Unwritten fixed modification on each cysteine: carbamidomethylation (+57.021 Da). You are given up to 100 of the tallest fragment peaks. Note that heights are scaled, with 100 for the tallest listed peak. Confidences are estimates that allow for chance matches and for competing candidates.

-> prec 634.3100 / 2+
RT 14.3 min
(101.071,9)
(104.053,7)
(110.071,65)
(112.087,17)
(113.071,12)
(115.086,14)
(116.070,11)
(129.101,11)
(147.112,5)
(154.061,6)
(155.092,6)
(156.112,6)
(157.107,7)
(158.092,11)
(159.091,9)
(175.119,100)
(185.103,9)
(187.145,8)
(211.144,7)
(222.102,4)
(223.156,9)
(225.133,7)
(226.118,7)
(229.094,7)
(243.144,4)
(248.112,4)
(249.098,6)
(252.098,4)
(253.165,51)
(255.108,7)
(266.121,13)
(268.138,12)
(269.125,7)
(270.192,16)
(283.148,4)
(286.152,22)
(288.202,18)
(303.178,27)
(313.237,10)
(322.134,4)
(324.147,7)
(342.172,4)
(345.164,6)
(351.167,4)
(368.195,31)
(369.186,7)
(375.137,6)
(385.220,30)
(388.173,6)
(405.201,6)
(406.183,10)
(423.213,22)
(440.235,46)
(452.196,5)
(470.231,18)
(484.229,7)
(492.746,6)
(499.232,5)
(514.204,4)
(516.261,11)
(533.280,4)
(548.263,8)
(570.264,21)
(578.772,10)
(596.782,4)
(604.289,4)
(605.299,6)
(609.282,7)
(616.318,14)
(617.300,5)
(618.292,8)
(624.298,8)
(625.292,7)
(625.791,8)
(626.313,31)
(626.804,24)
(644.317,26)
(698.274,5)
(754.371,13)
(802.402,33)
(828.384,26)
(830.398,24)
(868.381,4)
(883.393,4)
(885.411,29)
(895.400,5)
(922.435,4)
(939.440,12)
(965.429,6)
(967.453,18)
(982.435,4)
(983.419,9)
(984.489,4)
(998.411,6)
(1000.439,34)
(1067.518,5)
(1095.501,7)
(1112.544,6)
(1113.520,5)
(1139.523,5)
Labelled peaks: no assignments
Leading candidate: no reliable match

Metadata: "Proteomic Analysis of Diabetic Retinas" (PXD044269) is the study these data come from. Sample: Mus musculus. The study asks how diabetes changes the retinal proteome and O-glycoproteome in mice. Retinas from streptozotocin-induced diabetic and vehicle-treated control mice were taken 12 weeks after injection and analysed by global GeLC-MS/MS proteomics, with a separate O-glycan enriched workflow. Recorded for this sample: strain: C57BL/6J; material: retina; extract: global proteome (no glycan enrichment). Proteolysis was carried out with trypsin. Instrument = LTQ Orbitrap Velos; fragmentation = HCD.